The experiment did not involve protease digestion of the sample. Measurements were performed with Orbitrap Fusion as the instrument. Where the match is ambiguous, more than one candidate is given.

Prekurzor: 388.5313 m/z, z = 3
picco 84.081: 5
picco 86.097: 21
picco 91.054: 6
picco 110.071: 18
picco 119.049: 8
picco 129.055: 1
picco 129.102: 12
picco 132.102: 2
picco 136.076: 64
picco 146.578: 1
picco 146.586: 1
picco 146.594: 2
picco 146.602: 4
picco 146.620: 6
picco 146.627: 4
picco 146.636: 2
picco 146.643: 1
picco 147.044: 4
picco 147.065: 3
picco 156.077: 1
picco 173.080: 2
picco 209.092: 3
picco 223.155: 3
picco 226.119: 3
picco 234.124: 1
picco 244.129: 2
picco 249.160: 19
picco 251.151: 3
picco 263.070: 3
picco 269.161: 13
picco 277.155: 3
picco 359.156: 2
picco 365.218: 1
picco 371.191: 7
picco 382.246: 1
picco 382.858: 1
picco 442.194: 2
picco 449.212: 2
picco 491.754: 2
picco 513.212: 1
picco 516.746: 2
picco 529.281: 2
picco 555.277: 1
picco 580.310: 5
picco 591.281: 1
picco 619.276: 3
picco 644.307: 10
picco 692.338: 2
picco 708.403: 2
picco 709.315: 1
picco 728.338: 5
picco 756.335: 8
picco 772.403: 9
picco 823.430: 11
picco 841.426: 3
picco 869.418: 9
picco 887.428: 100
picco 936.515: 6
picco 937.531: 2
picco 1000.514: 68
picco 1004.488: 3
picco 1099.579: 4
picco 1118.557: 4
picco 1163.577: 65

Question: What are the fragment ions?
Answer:
84.081	immonium K-NH3
86.097	immonium L/I
110.071	immonium H
132.102	y_1+
136.076	immonium Y
244.129	int DK
249.160	a_2+
251.151	y_2-H2O+
263.070	int DM(+15.99)
269.161	y_2+
277.155	b_2+
359.156	int DKD
382.246	y_3+
382.858	precursor-NH3+++
491.754	y_8-H2O++
513.212	int DM(+15.99)IH
516.746	b_8++
529.281	y_4+
580.310	y_5-CH4SO+
644.307	y_5+
708.403	y_6-CH4SO+
772.403	y_6+
823.430	y_7-CH4SO+
869.418	y_7-H2O+
887.428	y_7+
936.515	y_8-CH4SO+
1000.514	y_8+
1163.577	precursor+

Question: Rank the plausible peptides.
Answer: {"YIDKDM(+15.99)IHI": "99%"}